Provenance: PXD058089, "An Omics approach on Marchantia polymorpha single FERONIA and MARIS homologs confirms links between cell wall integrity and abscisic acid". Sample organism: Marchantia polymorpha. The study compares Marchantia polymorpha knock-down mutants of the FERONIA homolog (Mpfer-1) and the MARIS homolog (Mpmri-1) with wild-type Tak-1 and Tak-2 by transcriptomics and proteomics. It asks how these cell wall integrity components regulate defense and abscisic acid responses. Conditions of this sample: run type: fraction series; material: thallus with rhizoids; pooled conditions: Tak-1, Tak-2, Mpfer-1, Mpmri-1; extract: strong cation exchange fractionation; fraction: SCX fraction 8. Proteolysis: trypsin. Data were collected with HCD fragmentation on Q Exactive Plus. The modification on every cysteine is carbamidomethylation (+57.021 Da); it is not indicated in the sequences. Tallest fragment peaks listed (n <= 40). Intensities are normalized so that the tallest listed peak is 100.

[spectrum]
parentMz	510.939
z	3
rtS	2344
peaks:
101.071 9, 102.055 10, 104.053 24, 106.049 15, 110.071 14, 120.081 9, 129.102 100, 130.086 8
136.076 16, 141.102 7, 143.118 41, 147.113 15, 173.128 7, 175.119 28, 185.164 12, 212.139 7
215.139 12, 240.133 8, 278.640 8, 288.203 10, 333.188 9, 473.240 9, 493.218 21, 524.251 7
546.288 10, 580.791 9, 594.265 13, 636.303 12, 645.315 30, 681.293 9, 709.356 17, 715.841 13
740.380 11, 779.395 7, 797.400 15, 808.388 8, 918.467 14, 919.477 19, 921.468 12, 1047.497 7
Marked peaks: 102.055 -> E immonium, 175.119 -> y1, 288.203 -> y2, 524.251 -> y8^2+, 546.288 -> y4, 580.791 -> y9^2+, 636.303 -> y10-H2O^2+, 645.315 -> y10^2+, 709.356 -> y11^2+, 1047.497 -> y8
Assignment: LKELDEEKEELR (confident, 99%)
PTMs: none | Elemental formula: C65H111N17O25 | Calculated monoisotopic mass: 1529.7937 Da | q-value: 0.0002 | Stretches of unproven order: D5-K8